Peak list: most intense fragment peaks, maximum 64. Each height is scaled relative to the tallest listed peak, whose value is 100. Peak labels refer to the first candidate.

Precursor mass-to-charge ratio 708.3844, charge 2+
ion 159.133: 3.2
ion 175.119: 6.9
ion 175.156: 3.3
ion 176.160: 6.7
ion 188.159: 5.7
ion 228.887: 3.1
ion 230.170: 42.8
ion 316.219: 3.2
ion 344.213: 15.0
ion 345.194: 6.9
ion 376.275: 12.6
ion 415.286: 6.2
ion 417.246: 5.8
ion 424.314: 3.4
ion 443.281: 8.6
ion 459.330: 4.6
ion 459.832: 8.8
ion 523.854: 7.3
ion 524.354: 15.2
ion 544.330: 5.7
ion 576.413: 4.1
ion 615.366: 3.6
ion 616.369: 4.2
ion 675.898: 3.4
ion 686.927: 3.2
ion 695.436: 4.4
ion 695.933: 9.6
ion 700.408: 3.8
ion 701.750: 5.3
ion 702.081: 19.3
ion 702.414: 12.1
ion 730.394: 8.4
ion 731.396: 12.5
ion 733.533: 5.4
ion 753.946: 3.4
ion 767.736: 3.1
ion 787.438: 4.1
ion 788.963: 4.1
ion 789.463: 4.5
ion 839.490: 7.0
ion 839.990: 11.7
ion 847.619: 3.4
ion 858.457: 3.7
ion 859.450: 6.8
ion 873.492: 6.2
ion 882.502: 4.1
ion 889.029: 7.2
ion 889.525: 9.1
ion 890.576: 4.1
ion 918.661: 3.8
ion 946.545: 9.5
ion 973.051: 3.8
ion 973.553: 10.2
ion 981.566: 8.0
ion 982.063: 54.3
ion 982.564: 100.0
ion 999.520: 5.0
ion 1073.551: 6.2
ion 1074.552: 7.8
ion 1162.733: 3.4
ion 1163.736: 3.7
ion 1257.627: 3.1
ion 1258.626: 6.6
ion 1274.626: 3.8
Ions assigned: y1 at 175.119, tag ion at 230.170, y3 at 417.246, b4 at 700.408, b5 at 787.438, b7 at 999.520
Shortlist:
1. [+229.1629]-EELVSPDLER: strong
Chemical formula: C58[13C]4H103N14[15N]O22
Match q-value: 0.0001
Protein: Diaminopimelate epimerase (dapF, A0A508YNA1)
Stretches of unproven order: E1-V4, P6-D7, L8-E9

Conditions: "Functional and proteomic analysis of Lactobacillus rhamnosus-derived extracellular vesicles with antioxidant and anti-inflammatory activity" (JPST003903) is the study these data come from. The sample derives from Lacticaseibacillus rhamnosus. Conditions of this sample: strain: BS-Pro-8 (KCTC 15876BP); material: bacterial vesicles (extracellular vesicles and cell-derived vesicles, pooled); method: TMT 6-plex, nano-LC C18, Orbitrap Exploris 480; tmt channels: extracellular vesicles and cell-derived vesicles. enzyme=trypsin. Frag. method: HCD.